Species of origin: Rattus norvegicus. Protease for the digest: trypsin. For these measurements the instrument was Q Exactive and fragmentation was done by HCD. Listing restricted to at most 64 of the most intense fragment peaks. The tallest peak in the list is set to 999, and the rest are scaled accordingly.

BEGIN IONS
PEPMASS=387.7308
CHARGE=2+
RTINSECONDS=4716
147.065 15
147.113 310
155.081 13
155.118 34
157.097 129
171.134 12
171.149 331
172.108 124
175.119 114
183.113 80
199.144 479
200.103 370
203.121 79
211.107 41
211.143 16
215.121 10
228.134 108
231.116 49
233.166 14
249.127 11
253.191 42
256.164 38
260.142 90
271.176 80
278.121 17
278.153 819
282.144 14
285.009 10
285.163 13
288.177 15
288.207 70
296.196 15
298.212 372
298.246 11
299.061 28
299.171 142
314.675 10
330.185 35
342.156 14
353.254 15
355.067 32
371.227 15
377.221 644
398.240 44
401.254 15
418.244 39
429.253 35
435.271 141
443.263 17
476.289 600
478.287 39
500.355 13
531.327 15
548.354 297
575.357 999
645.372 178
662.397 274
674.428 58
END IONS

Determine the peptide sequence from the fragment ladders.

Since the precursor at m/z 387.7308 has charge 2+, its neutral mass is 773.447 Da.

y series, read from the C-terminus, beginning at water plus a proton (19.018):
y1 147.113: +128.095 = K
y2 278.153: +131.040 = M
y3 377.221: +99.068 = V
y4 476.289: +99.068 = V
y5 575.357: +99.068 = V
y6 674.428: +99.071 = V
MH+ - last y ion: 100.03 = G with the terminal +43.01

b-ion series, N-terminus onward, starting at 1.007 (a proton):
b2 200.103: +199.096 = perhaps A + Q (order unknown)
b3 299.171: +99.068 = V
b4 398.240: +99.069 = V
Whole peptide (MH+, less water) minus the last b ion: 358.20 = an unassigned stretch

With a calculated mass of 773.447 Da, (carb)-GVVVVMK is the matched peptide.

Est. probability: 0.85
Labelled peaks: y1 = 147.113 | VV-CO internal = 171.149 | a2 = 172.108 | VV internal = 199.144 | b2 = 200.103 | VM-CO internal = 203.121 | VM internal = 231.116 | y2-H2O = 260.142 | a3 = 271.176 | y2 = 278.153 | VVV internal = 298.212 | b3 = 299.171 | VVM internal = 330.185 | y3 = 377.221 | b4 = 398.240 | VVVM internal = 429.253 | y4 = 476.289 | y5 = 575.357 | y6 = 674.428